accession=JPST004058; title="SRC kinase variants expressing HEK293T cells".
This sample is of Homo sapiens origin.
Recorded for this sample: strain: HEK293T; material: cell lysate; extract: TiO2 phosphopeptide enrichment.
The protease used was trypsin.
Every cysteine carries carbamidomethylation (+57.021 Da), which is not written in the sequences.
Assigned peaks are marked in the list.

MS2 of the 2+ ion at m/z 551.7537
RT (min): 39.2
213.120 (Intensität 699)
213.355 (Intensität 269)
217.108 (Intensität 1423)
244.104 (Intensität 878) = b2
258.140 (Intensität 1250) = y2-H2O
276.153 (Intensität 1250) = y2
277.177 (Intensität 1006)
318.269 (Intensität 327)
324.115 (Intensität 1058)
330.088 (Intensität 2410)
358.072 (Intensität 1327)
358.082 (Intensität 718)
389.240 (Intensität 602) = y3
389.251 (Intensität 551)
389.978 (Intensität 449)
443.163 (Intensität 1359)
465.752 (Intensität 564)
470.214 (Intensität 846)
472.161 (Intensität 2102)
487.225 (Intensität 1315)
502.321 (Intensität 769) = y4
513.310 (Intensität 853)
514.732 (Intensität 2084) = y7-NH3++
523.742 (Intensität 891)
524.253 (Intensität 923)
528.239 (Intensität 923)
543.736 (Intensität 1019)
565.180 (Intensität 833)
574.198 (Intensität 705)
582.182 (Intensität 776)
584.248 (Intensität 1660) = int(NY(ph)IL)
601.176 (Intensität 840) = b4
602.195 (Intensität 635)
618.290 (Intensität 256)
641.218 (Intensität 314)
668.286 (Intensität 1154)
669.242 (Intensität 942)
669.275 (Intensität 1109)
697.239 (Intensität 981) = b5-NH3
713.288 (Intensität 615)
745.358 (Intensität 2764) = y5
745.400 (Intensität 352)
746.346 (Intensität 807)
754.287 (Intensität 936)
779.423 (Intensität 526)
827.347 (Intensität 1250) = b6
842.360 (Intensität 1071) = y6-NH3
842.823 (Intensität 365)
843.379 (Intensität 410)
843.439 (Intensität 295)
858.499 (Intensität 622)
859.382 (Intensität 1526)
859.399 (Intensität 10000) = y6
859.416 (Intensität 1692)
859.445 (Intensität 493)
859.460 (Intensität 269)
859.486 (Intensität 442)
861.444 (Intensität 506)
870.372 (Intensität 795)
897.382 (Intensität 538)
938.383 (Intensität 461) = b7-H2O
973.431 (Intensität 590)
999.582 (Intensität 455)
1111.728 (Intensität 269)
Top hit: GWNY(ph)ILEK (almost certain, 99%)
Modifications: phosphorylation on Y4
Mass error: +2.9 ppm
Explained intensity: 39%
Bonds covered: 5 of 7
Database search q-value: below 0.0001
Organism: Homo sapiens